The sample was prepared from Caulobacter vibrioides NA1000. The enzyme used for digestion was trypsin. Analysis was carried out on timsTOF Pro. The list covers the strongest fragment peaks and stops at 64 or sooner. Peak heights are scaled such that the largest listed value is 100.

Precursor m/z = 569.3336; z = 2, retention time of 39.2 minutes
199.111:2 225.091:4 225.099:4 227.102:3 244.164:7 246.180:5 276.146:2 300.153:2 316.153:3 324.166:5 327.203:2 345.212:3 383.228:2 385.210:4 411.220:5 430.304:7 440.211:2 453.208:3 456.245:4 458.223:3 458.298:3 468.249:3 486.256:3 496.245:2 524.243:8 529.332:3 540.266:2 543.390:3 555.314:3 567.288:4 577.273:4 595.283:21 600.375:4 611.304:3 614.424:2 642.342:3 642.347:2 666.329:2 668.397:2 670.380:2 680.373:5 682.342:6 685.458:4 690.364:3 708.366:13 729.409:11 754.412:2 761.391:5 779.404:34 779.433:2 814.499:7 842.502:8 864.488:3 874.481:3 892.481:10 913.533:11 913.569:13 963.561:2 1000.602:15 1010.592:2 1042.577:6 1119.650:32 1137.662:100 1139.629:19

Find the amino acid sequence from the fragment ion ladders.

Precursor at m/z 569.3336 and 2+, hence neutral mass 1136.653 Da.

y series (read from the C-terminus; start 19.018, water plus a proton):
y2 246.180: +227.162 = a mass that would fit K + V
y4 430.304: +184.124 = a mass that would fit A + L/I
y5 543.390: +113.086 = L/I
y6 614.424: +71.034 = A
y7 685.458: +71.034 = A
y8 814.499: +129.041 = E
y9 913.569: +99.070 = V
y10 1000.602: +87.033 = S
Gap between the last y ion and the whole peptide (MH+): 137.06 = H

b ions read from the N-terminal end; the starting point is a proton (1.007):
b2 225.099: +224.092 = a mass that would fit H + S
b3 324.166: +99.067 = V
b4 453.208: +129.042 = E
b5 524.243: +71.035 = A
b6 595.283: +71.040 = A
b7 708.366: +113.083 = L/I
b8 779.404: +71.038 = A
b9 892.481: +113.077 = L/I
Spacing between the final b ion and MH+ minus water: 227.17 = a mass that would fit K + V

From these steps alone: HSVEAALAL[gap 227.162]. L is written for L/I.

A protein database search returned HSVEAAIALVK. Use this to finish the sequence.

227.162 = VK (calculated 227.163)
Calculated mass 1136.655 Da; observed 1136.653 Da.

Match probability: 99%
Fragment assignments: {"b(2)": 225.099, "y(2)": 246.180, "int. VEA": 300.153, "b(3)": 324.166, "int. AAIA": 327.203, "int. EAAI": 385.210, "y(4)": 430.304, "b(4)": 453.208, "b(5)": 524.243, "y(5)": 543.390, "a(6)": 567.288, "b(6)-H2O": 577.273, "b(6)": 595.283, "y(6)": 614.424, "a(7)": 680.373, "y(7)": 685.458, "b(7)-H2O": 690.364, "b(7)": 708.366, "b(8)-H2O": 761.391, "b(8)": 779.404, "y(8)": 814.499, "a(9)": 864.488, "b(9)-H2O": 874.481, "b(9)": 892.481, "y(9)": 913.569, "y(10)": 1000.602, "prec": 1137.662}